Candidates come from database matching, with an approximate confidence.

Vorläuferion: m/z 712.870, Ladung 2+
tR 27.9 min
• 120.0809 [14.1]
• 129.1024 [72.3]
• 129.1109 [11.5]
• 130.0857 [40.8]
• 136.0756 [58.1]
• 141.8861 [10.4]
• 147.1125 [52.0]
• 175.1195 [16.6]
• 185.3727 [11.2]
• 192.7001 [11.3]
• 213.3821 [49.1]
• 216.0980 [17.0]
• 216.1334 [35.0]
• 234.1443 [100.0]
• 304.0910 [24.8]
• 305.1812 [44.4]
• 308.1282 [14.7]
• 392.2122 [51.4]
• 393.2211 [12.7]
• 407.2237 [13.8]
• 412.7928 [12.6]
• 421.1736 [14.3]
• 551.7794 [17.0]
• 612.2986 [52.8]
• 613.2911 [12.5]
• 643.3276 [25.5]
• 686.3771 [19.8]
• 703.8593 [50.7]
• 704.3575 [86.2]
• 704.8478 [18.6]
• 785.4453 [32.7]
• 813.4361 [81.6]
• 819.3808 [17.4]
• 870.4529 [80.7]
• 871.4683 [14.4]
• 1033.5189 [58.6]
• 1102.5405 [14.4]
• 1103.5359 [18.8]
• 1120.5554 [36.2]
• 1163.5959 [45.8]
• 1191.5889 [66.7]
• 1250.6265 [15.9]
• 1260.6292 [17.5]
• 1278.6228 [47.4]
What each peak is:
m/z 129.10: y1-H2O
m/z 129.11: a1
m/z 130.09: y1-NH3
m/z 136.08: imm. Y
m/z 147.11: y1
m/z 216.13: y2-H2O
m/z 234.14: y2
m/z 305.18: y3
m/z 392.21: y4
m/z 407.22: b7++
m/z 551.78: b10-H2O++
m/z 612.30: y6
m/z 643.33: b5
m/z 703.86: prec-H2O++
m/z 704.36: prec-NH3++
m/z 785.45: a7
m/z 813.44: b7
m/z 870.45: b8
m/z 1033.52: b9
m/z 1102.54: b10-H2O
m/z 1103.54: b10-NH3
m/z 1120.56: b10
m/z 1163.60: a11
m/z 1191.59: b11
m/z 1250.63: y12-H2O
m/z 1278.62: b12
Top candidate: RLNMQAVGYSASK 99%
Chemical formula: C60H101N19O19S
Calculated mass: 1423.7242 Da
Explained intensity: 80%
Cleavages seen: 7 of 12
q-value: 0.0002
Neutral mass: 1423.725 Da

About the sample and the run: The biological material was derived from Maribacter sp. MAR_2009_72. Conditions of this sample: strain: MAR_2009_72 (DSM 29384); material: cells; medium: HaHa_100V with 0.3 g/L casamino acids; treatment: galactose; dose: 2 g/L; time: harvest at OD600 0.25. The peptides come from proteins digested with trypsin. Instrument: Q Exactive HF; fragmentation: HCD.